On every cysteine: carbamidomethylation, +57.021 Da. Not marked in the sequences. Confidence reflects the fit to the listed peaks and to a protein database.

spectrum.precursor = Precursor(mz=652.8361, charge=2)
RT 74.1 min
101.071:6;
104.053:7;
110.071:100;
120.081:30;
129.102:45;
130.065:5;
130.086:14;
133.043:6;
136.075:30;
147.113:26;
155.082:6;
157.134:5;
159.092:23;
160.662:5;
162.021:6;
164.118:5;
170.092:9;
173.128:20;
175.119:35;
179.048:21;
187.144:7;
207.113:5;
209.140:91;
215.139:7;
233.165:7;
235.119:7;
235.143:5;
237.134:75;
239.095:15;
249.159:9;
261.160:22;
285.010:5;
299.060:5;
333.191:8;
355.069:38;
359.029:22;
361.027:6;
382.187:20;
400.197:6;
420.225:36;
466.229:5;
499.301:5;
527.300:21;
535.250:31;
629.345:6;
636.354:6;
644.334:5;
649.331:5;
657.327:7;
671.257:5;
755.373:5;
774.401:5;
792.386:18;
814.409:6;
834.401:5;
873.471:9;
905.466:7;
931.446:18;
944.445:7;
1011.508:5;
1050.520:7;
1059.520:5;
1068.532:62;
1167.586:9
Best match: HVYLSGIN[Deamidated]SWK
Confidence in the match: almost certain, 99%
Modifications: deamidation on N8
Formula: C61H89N15O17
Calculated monoisotopic mass: 1303.6561 Da
Precursor error: +1.2 ppm
Share of listed intensity explained: 57%
Bond coverage: 8 of 10
Source protein: Carnitine O-palmitoyltransferase 1, muscle isoform (CPT1B, Q92523)
Precursor neutral mass: 1303.658 Da
Residues the ladder does not order: H1-V2, S5-G6
Matched peaks:
101.071:6 unknown;
104.053:7 unknown;
110.071:100 imm H;
120.081:30 unknown;
129.102:45 y1-18;
130.065:5 unknown;
130.086:14 y1-17;
133.043:6 unknown;
136.075:30 imm Y;
147.113:26 y1;
155.082:6 unknown;
157.134:5 unknown;
159.092:23 imm W;
160.662:5 unknown;
162.021:6 unknown;
164.118:5 unknown;
170.092:9 unknown;
173.128:20 unknown;
175.119:35 unknown;
179.048:21 unknown;
187.144:7 unknown;
207.113:5 unknown;
209.140:91 a2;
215.139:7 unknown;
233.165:7 unknown;
235.119:7 unknown;
235.143:5 unknown;
237.134:75 b2;
239.095:15 unknown;
249.159:9 unknown;
261.160:22 unknown;
285.010:5 unknown;
299.060:5 unknown;
333.191:8 y2;
355.069:38 unknown;
359.029:22 unknown;
361.027:6 unknown;
382.187:20 b3-18;
400.197:6 b3;
420.225:36 y3;
466.229:5 unknown;
499.301:5 unknown;
527.300:21 unknown;
535.250:31 y4;
629.345:6 unknown;
636.354:6 unknown;
644.334:5 unknown;
649.331:5 unknown;
657.327:7 b6;
671.257:5 unknown;
755.373:5 unknown;
774.401:5 unknown;
792.386:18 y7;
814.409:6 unknown;
834.401:5 unknown;
873.471:9 unknown;
905.466:7 y8;
931.446:18 unknown;
944.445:7 unknown;
1011.508:5 unknown;
1050.520:7 y9-18;
1059.520:5 unknown;
1068.532:62 y9;
1167.586:9 unknown

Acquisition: Sample origin: Homo sapiens. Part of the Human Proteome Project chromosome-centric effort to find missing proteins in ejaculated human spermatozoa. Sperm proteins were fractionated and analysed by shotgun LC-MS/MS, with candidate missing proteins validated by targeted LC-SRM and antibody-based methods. Conditions of this sample: material: ejaculated spermatozoa. The proteins were cleaved with trypsin. The peptide ions were fragmented by HCD.